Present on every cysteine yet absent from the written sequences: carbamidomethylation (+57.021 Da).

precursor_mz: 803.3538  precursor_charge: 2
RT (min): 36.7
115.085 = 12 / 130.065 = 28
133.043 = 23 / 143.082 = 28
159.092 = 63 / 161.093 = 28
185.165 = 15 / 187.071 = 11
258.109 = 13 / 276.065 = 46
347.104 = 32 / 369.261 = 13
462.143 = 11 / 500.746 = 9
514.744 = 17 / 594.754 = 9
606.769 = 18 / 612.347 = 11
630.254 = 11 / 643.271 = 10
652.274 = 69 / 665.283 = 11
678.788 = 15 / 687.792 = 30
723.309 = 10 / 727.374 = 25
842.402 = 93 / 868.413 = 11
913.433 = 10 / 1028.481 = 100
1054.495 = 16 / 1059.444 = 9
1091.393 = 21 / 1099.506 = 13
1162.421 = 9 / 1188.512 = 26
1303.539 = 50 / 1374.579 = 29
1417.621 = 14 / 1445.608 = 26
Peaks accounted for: 133.043: immonium C(cam), 143.082: y(2)-H2O, 159.092: immonium W, 161.093: y(2), 185.165: a(2), 187.071: DA internal, 258.109: DAA internal, 276.065: CD internal, 347.104: CDA internal, 369.261: b(3), 462.143: DWC internal, 514.744: b(8)++, 594.754: b(9)++, 612.347: b(5), 643.271: b(10)-H2O++, 652.274: b(10)++, 678.788: b(11)-H2O++, 687.792: b(11)++, 723.309: b(12)++, 727.374: b(6), 842.402: b(7), 1028.481: b(8), 1188.512: b(9), 1303.539: b(10), 1374.579: b(11), 1417.621: a(12), 1445.608: b(12)
Ranked matches:
* LVRDQDDWCDAAAA 99%
Modifications: only the fixed ones
Error: +2.6 ppm
Matched intensity: 82%
Bonds covered: 9 of 13
Protein match: Amidohydrolase-related domain-containing protein (SMACR_09539, A0A8S9A0V4)
Residues: 320-333
Species: Sordaria macrospora
Precursor neutral mass: 1604.693 Da

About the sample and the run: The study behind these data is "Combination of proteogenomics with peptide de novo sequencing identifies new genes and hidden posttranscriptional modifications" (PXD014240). The analysed material came from Sordaria macrospora. Sample conditions: strain: R19027 (wild type); genotype: wild type; genome: PRJNA391581; material: mycelium; time: 7 days; medium: BMM liquid medium; method: trypsin digestion, pH 8. The protein sample was treated with trypsin for digestion.